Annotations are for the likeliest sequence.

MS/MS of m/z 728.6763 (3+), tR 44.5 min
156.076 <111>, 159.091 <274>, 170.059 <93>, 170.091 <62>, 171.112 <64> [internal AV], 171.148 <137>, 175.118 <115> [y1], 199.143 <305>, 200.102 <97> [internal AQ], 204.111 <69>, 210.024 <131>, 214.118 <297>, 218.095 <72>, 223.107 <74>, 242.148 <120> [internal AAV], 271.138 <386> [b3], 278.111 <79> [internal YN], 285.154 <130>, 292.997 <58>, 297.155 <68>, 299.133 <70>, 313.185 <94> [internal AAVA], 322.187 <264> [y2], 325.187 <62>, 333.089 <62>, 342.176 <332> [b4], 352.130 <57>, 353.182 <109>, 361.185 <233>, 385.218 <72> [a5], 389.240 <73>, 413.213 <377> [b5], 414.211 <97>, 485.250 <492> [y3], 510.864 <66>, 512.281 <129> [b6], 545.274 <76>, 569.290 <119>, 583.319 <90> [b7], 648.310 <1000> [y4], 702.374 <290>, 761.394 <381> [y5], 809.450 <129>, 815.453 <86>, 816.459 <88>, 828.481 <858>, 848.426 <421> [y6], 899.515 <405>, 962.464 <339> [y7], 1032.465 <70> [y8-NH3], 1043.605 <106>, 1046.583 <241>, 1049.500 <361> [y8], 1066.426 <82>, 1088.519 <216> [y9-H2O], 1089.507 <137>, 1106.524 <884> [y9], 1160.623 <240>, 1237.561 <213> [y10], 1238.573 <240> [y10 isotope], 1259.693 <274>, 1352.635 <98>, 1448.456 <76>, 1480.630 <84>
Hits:
1) AAQAAVASYNMGSNSIYYFR (0.99)
Modifications: none | Calculated mass: 2183.0106 Da | Precursor mass error: -1.6 ppm | Matched intensity: 53% | Backbone bonds with an ion: 15 of 19 | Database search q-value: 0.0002 | From protein: Cystatin-M (CST6, Q15828) | Protein positions: 51-70 | Measured neutral mass: 2183.007 Da | Order not shown by the fragments: A1-Q3, S8-N10

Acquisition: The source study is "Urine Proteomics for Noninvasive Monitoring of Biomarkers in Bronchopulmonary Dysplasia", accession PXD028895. Taxon: Homo sapiens. Conditions of this sample: material: urine; time: within 72 hours of birth; extract: MStern Blotting tryptic digest. Digestion: trypsin. Acquired on Q Exactive with HCD.